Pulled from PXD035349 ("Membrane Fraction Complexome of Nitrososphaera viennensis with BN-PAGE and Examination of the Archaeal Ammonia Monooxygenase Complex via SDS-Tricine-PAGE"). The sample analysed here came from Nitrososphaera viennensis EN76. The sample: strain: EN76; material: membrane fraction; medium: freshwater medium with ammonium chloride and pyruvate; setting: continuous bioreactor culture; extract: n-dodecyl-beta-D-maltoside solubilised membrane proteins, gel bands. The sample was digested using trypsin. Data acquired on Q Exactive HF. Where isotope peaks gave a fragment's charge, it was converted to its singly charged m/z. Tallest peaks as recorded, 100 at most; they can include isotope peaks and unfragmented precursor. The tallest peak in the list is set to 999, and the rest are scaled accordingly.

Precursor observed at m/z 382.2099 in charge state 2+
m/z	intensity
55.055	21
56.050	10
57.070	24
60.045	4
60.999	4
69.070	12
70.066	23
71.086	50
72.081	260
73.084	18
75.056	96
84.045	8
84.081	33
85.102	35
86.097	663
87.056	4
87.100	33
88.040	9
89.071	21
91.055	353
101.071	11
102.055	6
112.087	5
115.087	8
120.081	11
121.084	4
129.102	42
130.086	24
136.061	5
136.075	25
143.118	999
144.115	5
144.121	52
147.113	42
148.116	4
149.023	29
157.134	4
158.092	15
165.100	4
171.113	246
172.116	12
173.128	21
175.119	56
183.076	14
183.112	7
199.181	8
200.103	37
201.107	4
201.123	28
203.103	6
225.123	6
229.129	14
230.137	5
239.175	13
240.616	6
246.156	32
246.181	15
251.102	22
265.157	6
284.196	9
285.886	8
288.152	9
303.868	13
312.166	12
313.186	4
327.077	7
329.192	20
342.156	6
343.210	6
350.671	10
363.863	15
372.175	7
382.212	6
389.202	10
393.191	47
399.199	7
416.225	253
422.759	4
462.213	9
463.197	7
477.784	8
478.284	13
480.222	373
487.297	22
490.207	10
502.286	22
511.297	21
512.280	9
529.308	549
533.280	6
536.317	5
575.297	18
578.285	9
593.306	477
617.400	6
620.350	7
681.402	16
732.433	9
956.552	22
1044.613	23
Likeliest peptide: GILSM(+15.99)AR
Reliability: 0.99
Modifications: oxidation on M5; Molecular formula: C31H58N10O10S; Mass error: -0.7 ppm; Backbone bonds with an ion: 5 of 6; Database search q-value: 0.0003; Organism: Nitrososphaera viennensis; Neutral mass: 762.405 Da
Ions assigned: 143.118 [a2]; 86.097 [Imm-L/I]; 529.308 [y5-CH4SO]; 593.306 [y5]; 480.222 [y4]; 416.225 [y4-CH4SO]; 171.113 [b2]; 175.119 [y1]; 144.121 [a2+i]; 393.191 [y3]; 87.100 [Imm-L/I+i]; 246.156 [y2]; 201.123 [int. LS]; 173.128 [int. LS-CO]; 329.192 [y3-CH4SO]; 575.297 [y5-H2O]; 158.092 [y1-NH3]; 229.129 [y2-NH3]; 172.116 [b2+i]; 284.196 [b3]; 462.213 [y4-H2O]; 288.152 [y5-H2O^2]; 183.112 [int. LS-H2O]; 463.197 [y4-NH3]; 382.212 [prec^2]; 240.616 [y4^2]; 112.087 [Imm-R-NH3]; 60.045 [Imm-S]